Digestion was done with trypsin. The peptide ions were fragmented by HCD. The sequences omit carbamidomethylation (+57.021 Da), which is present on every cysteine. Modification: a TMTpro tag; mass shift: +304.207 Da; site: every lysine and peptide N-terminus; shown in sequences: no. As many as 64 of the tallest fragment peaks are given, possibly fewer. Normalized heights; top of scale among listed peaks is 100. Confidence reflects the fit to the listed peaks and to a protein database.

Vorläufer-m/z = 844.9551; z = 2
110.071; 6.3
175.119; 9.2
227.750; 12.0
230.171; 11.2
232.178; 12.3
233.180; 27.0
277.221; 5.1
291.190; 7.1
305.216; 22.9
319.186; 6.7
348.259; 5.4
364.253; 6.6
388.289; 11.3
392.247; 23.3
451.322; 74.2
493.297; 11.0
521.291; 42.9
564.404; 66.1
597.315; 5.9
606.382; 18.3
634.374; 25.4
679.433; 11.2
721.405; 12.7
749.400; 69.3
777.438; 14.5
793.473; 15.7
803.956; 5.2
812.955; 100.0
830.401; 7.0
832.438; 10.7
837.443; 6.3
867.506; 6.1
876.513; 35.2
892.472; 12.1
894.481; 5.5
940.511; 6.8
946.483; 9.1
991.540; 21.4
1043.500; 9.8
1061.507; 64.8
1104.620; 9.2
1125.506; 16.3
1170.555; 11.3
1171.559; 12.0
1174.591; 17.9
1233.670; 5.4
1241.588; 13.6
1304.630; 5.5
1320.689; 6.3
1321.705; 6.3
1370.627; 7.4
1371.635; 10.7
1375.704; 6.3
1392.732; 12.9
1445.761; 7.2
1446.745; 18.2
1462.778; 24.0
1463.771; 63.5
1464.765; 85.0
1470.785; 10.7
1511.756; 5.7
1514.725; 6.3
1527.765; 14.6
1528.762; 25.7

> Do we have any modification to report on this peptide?
Yes, this peptide carries oxidation on M5.

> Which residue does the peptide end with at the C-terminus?
The residue is lysine (K).

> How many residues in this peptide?
Peptide length = 9 residues.

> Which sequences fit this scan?
SEIDM(+15.99)NDIK - 99%

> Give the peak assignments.
mz,ion
451.322,y1
564.404,y2
679.433,y3
793.473,y4
940.511,y5
392.247,b1
521.291,b2
634.374,b3
749.400,b4
1125.506,b7
876.513,y5-64
991.540,y6-64
1104.620,y7-64
1233.670,y8-64
832.438,b5-64
946.483,b6-64
1061.507,b7-64
1174.591,b8-64
364.253,a1
493.297,a2
606.382,a3
721.405,a4
812.955,precursor-64(2+)
305.216,cleaved tag

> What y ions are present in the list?
y1, y2, y3, y4 and y5.

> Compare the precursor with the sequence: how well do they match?
Since the calculated m/z is 844.9547, the error works out to +0.5 ppm.

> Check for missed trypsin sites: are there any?
Zero.